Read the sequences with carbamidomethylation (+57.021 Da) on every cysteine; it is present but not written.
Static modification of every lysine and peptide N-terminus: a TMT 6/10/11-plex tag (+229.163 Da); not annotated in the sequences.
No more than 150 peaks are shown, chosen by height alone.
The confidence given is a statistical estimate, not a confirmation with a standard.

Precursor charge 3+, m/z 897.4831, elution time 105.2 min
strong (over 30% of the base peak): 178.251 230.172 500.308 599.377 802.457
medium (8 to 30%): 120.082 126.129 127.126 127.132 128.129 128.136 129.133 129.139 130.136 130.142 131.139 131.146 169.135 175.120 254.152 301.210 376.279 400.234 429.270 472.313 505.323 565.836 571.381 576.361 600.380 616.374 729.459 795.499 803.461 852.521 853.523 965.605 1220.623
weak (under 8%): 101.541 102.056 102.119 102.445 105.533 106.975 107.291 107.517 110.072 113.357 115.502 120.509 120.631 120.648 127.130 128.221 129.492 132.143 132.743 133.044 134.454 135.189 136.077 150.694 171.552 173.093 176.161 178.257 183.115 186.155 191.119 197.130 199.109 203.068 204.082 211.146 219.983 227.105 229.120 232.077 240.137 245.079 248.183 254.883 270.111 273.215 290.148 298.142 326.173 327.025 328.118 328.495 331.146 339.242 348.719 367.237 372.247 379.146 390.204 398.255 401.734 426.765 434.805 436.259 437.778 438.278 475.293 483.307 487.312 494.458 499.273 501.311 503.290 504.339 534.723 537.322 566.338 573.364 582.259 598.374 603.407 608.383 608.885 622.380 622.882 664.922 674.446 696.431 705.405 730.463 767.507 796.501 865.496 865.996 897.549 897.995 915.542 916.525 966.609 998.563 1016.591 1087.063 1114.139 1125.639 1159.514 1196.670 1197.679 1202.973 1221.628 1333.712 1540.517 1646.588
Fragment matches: 376.28: y1, 505.32: y2, 576.36: y3, 705.41: y4, 802.46: y5, 401.73: y5++, 915.54: y6, 1016.59: y7, 301.21: b1, 372.25: b2, 429.27: b3, 500.31: b4, 599.38: b5, 696.43: b6, 795.50: b7, 852.52: b8, 965.61: b9, 1125.64: b10, 1196.67: b11, 487.31: y2-H2O, 1087.06: y18-H2O++, 273.22: a1, 472.31: a4, 571.38: a5, 767.51: a7, 169.14: int. VP-CO, 197.13: int. VP, 199.11: int. PE-CO, 203.07: int. SD, 204.08: int. CA-CO, 211.15: int. IP, 227.11: int. PE, 232.08: int. CA, 245.08: int. DE, 254.15: int. PVG, 298.14: int. PEA, 331.15: int. GLC, 367.24: int. AVPV, 379.15: int. CAF, 102.06: immonium E, 120.08: immonium F, 133.04: immonium C(cam), 230.17: whole tag, 126.13: reporter ion, 127.13: reporter ion, 127.13: reporter ion, 127.13: reporter ion, 128.13: reporter ion, 128.14: reporter ion, 129.13: reporter ion, 129.14: reporter ion, 130.14: reporter ion, 130.14: reporter ion, 131.14: reporter ion, 131.15: reporter ion, 132.14: reporter ion iso1, 501.31: b4 iso1, 600.38: b5 iso1, 796.50: b7 iso1, 803.46: y5 iso1, 853.52: b8 iso1, 966.61: b9 iso1, 1197.68: b11 iso1
Possible peptides:
1) AAGAVPVGLCAFSDETIPEAEK [99%]
Theoretical neutral mass: 2689.4039 Da
Bonds covered: 18 of 21

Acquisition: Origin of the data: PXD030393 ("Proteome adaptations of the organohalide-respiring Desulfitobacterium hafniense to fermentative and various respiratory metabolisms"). Source organism: Desulfitobacterium hafniense DCB-2. Proteolysis: trypsin. For these measurements the instrument was Orbitrap Fusion Lumos and fragmentation was done by HCD.